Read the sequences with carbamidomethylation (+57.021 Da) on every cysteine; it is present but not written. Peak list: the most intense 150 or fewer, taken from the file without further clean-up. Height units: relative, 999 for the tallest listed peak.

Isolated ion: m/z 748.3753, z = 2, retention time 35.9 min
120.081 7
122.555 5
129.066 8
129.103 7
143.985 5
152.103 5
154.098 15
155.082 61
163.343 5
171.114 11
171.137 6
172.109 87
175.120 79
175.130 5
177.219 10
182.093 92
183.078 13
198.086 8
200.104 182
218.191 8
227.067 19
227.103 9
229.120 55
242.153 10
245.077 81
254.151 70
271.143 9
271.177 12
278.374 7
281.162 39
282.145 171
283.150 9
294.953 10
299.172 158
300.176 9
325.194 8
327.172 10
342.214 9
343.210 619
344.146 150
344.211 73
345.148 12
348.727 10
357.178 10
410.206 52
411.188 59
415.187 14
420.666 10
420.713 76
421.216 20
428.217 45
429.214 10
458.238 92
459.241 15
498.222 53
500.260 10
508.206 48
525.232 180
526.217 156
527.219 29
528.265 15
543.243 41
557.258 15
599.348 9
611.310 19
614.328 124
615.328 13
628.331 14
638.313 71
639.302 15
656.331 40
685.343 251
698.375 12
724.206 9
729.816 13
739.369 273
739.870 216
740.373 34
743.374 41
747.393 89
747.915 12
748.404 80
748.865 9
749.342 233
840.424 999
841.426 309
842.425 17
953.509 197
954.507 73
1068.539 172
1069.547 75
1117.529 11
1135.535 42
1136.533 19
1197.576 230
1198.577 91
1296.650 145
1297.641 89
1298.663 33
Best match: QAVEDLPEGVDPAR
P(correct): 0.99
Not ruled out: none
Elemental formula: C63H102N18O24
Precursor error: +3.1 ppm
Share of listed intensity explained: 82%
Bond coverage: 10 of 13
From protein: Villin-like protein (VILL, O15195)
Protein positions: 804-817
Taxon: Homo sapiens
What each peak is: 840.424: y8, 343.210: y3, 841.426: y8+i, 739.369: precursor-H2O²⁺, 1197.576: y11, 739.870: precursor-H2O²⁺+i, 953.509: y9, 200.104: b2, 525.232: b5-H2O, 1068.539: y10, 282.145: b3-NH3, 299.172: b3, 526.217: b5-NH3, 344.146: internal-VED, 1296.650: y12, 614.328: y6, 458.238: y4, 182.093: b2-H2O, 1198.577: y11+i, 172.109: a2, 245.077: internal-ED, 175.120: y1, 420.713: y8²⁺, 1069.547: y10+i, 344.211: y3+i, 954.507: y9+i, 638.313: b6-H2O, 411.188: b4-NH3, 229.120: internal-VE, 498.222: internal-PEGVD, 410.206: b4-H2O, 428.217: b4, 1135.535: b11-H2O, 543.243: b5, 743.374: y7, 656.331: b6, 281.162: b3-H2O, 740.373: precursor-H2O²⁺+2i, 527.219: b5-NH3+i, 421.216: y8²⁺+i, 1136.533: b11-H2O+i, 227.067: internal-ED-H2O, 842.425: y8+2i, 639.302: b6-NH3, 459.241: y4+i, 415.187: internal-AVED, 628.331: a6, 615.328: y6+i, 183.078: b2-NH3, 345.148: internal-VED+i, 271.177: a3, 171.114: internal-AV, 300.176: b3+i, 283.150: b3-NH3+i, 227.103: internal-PE

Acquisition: The sample originates from Homo sapiens. Ion dissociation was performed by HCD.